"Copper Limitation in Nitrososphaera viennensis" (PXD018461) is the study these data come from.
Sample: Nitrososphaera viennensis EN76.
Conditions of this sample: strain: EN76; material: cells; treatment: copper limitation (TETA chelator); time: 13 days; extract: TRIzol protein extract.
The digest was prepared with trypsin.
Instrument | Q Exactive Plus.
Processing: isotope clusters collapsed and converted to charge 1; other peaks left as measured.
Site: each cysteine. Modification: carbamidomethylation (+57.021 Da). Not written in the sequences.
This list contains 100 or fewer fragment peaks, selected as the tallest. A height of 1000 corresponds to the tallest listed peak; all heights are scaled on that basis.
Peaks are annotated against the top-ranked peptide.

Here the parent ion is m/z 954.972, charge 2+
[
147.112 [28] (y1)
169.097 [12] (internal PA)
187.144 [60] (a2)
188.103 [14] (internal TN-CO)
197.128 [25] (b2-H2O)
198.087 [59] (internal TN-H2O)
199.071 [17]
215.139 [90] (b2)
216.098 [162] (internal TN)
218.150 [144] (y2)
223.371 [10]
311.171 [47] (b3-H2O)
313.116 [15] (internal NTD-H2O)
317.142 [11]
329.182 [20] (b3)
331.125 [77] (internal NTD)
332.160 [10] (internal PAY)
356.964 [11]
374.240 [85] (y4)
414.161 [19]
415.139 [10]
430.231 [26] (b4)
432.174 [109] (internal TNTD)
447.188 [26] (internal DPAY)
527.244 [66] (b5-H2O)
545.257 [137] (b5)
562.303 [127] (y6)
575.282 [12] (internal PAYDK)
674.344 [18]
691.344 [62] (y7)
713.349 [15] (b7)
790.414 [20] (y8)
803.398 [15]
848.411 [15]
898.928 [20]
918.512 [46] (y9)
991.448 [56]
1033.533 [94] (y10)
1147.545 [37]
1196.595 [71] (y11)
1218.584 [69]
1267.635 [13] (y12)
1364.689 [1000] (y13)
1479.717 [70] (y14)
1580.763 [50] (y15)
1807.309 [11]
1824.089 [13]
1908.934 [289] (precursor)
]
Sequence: ITNTDPAYDKVEGMGVAK
Confidence: confident, 99%
Modifications: none
Chemical formula: C82H133N21O29S
Calculated monoisotopic mass: 1907.9299 Da
Matched intensity: 90%
Cleavages seen: 14 of 17
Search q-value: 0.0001
Residues the ladder does not order: I1-T2, G13-M14, G15-V16